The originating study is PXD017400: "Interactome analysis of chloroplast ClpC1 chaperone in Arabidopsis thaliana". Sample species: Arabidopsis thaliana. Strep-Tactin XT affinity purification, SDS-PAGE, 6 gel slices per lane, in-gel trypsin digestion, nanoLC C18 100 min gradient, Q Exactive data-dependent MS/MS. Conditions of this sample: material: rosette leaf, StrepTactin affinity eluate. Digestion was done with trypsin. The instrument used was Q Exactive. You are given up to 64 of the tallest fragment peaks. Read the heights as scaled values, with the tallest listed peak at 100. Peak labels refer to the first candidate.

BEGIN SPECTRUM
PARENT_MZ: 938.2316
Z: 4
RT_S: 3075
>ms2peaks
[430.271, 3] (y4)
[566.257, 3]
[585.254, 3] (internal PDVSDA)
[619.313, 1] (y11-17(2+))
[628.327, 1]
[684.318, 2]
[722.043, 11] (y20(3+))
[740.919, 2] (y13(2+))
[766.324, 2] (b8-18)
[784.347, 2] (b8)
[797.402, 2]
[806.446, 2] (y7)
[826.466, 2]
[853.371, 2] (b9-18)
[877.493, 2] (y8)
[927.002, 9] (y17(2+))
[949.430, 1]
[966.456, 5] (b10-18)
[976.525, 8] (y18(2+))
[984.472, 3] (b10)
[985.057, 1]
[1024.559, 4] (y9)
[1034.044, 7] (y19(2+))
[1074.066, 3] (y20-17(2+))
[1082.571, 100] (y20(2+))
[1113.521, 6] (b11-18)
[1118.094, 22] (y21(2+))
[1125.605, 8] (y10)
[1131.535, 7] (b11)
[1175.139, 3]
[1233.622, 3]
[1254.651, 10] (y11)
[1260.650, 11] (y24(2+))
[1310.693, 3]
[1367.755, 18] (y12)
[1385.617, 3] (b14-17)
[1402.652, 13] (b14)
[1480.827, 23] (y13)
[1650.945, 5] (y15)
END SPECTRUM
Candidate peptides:
#1 ASENGPDLSIFVGDLAPDVSDAVLLETFAGRYPSVK, secure, 99%
Mods: none
Formula: C168H261N41O56
Calculated mass: 3748.8836 Da
Matched intensity: 93%
Bond coverage: 19 of 35
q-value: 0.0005
Neutral mass: 3748.897 Da